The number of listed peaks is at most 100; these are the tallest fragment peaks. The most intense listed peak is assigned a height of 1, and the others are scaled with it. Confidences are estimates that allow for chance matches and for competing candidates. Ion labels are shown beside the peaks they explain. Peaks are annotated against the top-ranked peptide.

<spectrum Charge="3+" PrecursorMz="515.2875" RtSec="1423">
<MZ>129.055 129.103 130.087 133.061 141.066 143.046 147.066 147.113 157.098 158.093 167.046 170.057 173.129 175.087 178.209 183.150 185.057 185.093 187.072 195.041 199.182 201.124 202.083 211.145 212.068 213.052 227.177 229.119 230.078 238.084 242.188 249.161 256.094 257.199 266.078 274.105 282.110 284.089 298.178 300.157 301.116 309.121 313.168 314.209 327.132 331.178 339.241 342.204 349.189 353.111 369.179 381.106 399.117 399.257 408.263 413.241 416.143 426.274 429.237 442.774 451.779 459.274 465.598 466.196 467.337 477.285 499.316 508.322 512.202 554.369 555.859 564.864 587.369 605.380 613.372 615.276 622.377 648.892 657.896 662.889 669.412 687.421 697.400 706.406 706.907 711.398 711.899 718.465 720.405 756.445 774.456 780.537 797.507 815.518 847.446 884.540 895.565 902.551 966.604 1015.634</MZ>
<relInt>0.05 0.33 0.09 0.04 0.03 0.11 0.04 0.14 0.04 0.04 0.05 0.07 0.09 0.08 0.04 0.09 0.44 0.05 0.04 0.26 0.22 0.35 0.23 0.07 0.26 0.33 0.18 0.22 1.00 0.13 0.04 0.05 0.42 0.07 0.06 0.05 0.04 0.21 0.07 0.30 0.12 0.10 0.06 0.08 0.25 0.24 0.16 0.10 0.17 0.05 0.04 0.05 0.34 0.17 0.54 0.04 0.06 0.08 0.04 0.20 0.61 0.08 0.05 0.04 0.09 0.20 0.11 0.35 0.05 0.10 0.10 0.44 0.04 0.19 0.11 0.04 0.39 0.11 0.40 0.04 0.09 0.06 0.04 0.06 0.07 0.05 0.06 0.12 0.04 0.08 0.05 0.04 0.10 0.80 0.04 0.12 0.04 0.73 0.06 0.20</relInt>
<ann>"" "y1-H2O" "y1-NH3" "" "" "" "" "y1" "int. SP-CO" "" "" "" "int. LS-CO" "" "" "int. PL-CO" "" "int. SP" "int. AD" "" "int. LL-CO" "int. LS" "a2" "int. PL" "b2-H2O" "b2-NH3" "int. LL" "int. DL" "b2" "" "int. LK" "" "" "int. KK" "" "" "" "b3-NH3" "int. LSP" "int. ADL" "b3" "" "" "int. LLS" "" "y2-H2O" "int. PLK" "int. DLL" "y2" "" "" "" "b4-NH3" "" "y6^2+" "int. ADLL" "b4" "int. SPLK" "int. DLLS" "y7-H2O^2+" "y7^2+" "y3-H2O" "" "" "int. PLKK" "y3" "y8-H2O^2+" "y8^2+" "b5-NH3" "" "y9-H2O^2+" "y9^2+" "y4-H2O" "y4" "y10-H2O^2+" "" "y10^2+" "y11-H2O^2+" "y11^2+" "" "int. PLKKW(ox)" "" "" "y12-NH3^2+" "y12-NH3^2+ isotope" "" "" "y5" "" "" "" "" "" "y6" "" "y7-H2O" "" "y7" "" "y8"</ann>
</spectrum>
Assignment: DNADLLSPLKKW(ox)K (0.90)
Modified residues: oxidation on W12 | Precursor error: +0.1 ppm | Cleavages seen: 11 of 12 | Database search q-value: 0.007 | Residues whose order the peaks leave open: D1-N2

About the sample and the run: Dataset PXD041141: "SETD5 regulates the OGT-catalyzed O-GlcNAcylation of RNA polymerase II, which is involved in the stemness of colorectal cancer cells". The sample was taken from Homo sapiens. The proteins were cleaved with trypsin. The mass spectrometer used was Orbitrap Fusion Lumos, with HCD as the fragmentation method.